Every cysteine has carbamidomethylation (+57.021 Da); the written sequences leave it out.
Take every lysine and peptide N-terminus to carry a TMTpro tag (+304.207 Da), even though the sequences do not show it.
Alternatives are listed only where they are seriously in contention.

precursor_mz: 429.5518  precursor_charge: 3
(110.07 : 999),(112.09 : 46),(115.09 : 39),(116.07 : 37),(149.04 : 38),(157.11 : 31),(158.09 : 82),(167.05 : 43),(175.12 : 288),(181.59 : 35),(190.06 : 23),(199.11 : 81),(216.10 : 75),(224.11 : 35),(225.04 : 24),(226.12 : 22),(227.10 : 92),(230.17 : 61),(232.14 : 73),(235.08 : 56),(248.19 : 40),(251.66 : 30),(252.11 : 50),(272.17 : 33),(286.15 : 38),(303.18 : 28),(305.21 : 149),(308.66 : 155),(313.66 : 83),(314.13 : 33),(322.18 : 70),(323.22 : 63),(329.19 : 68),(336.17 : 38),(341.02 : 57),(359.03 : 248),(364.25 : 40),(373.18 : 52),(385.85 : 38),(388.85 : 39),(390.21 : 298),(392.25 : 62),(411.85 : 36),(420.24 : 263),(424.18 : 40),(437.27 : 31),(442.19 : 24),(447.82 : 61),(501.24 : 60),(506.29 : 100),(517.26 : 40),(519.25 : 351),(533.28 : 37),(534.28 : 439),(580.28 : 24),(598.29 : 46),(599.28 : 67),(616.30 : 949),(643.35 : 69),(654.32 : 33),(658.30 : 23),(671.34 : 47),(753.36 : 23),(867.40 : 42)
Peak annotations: y1 = 175.12 | y2 = 303.18 | y3 = 390.21 | y4 = 519.25 | y5 = 616.30 | y5++ = 308.66 | y6 = 753.36 | y7 = 867.40 | b1 = 420.24 | b2 = 534.28 | b3 = 671.34 | b3++ = 336.17 | y1-H2O = 157.11 | y1-NH3 = 158.09 | y2-NH3 = 286.15 | y3-NH3 = 373.18 | y4-H2O = 501.24 | y5-H2O = 598.29 | y5-NH3 = 599.28 | b2-NH3 = 517.26 | b3-NH3 = 654.32 | a1 = 392.25 | a2 = 506.29 | a3 = 643.35 | int PE-CO = 199.11 | int SQ = 216.10 | int NH-CO = 224.11 | int PE = 227.10 | int NH = 252.11 | int PES = 314.13 | int PESQ = 442.19 | immonium H = 110.07 | immonium R-NH3 = 112.09 | intact tag = 305.21
Leading candidate: N(deam)NHPESQR, probability 99%
Modifications: deamidation on N1; Chemical formula: C46[13C]7H84N16[15N]2O19; Monoisotopic mass: 1285.6336 Da; Precursor mass error: +0.0 ppm; Cleavages seen: 7 of 7; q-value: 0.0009; Protein's organism: Mus musculus

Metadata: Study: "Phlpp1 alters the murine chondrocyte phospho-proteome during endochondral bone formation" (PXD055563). Origin (species): Mus musculus. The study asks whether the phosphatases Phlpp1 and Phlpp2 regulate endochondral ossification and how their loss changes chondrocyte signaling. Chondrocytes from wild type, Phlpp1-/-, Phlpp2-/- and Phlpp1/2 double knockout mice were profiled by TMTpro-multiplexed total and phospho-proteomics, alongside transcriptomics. The protease used was trypsin. Mass spectrometer used: Orbitrap Fusion Lumos.